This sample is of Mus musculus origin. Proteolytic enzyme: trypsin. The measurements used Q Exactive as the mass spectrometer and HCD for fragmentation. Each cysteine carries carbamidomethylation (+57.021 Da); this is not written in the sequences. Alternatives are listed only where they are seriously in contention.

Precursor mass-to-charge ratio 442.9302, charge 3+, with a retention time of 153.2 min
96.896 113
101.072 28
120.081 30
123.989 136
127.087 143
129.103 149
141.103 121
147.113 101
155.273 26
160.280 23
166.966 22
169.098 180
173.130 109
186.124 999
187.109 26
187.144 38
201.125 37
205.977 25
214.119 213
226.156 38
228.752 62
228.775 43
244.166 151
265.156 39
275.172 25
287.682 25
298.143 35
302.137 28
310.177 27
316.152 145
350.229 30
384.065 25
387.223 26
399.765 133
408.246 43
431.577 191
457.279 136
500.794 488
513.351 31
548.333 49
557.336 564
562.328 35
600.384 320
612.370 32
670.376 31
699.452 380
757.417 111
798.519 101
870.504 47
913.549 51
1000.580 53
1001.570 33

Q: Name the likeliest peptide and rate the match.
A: NVLSDVVSRLPK - 0.99

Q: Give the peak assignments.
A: 129.103 = y1-H2O, 147.113 = y1, 169.098 = internal VS-H2O, 173.130 = internal LS-CO, 186.124 = a2, 187.109 = internal VS, 201.125 = internal LS, 214.119 = b2, 226.156 = y2-H2O, 244.166 = y2, 298.143 = internal LSD-H2O, 302.137 = internal SDV, 310.177 = b3-NH3, 316.152 = internal LSD, 350.229 = y6++, 399.765 = y7++, 457.279 = y8++, 500.794 = y9++, 513.351 = y4, 548.333 = y10-H2O++, 557.336 = y10++, 600.384 = y5, 699.452 = y6, 798.519 = y7, 913.549 = y8, 1000.580 = y9

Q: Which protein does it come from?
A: Aldehyde oxidase 3 (Aox3, G3X982), residues 317 to 328.